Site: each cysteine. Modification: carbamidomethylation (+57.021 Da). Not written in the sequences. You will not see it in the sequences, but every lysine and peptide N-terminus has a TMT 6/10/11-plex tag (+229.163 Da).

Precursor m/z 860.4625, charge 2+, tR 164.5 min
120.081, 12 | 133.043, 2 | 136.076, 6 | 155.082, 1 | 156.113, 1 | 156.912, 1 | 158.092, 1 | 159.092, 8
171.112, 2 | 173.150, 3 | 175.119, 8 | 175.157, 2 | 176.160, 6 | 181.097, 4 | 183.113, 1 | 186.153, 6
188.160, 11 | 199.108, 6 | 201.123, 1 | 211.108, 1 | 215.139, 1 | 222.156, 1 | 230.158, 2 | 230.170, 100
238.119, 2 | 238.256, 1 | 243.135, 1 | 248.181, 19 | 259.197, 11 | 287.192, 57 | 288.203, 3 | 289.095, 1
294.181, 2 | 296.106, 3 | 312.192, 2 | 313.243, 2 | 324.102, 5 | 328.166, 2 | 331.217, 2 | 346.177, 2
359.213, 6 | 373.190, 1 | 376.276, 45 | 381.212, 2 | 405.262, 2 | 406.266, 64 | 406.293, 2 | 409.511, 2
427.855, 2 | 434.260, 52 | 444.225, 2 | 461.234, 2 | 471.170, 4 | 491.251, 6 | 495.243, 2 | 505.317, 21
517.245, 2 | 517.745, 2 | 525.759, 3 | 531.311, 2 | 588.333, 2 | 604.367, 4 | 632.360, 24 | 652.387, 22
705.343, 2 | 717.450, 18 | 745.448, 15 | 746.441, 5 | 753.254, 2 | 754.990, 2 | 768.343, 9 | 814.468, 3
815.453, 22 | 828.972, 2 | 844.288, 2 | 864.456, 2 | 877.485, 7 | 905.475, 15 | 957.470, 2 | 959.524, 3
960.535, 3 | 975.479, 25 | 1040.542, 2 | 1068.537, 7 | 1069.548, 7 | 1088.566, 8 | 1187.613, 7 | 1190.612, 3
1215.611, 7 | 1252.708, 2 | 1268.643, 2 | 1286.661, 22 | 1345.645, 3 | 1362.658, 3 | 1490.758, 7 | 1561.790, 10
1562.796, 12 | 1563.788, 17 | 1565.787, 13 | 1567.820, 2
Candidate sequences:
#1 GFPTICYFEK: 99%
Mods: only the fixed ones
Chemical formula: C76[13C]8H124N14[15N]2O20S
Explained intensity: 72%
Cleavages seen: 9 of 9
Taxon: Homo sapiens
Observed mass: 1718.910 Da
Peak identities:
ion	m/z
y1 +K	376.276
y2 +E	505.317
y3 +F	652.387
y4 +Y	815.453
y5 +C	975.479
y6 +I	1088.566
y8 +PT	1286.661
b1 +G	287.192
b2 +F	434.260
b3 +P	531.311
b4 +T	632.360
b5 +I	745.448
b6 +C	905.475
b7 +Y	1068.537
b8 +F	1215.611
y5-H2O	957.470
y8-H2O	1268.643
a1	259.197
a2	406.266
a4	604.367
a5	717.450
a6	877.485
a7	1040.542
a8	1187.613
int PT-CO	171.112
int PT-H2O	181.097
int PT	199.108
int TI	215.139
int PTI-H2O	294.181
int CY-CO	296.106
int PTI	312.192
int CY	324.102
int FPT-H2O	328.166
int FPT	346.177
int CYF	471.170
imm F	120.081
imm C(cam)	133.043
imm Y	136.076
whole tag	230.170
b7 isotope	1069.548

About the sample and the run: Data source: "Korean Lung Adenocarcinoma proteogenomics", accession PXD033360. The sample was obtained from Homo sapiens. Experimental condition: material: lung tissue; clinical group: never-smoker lung adenocarcinoma without EGFR or ALK alteration; extract: tryptic peptides, high-pH reversed-phase fraction, global proteome; fraction: 18. Proteins were cut into peptides with trypsin. Instrument used: Q Exactive. Fragmentation used: HCD.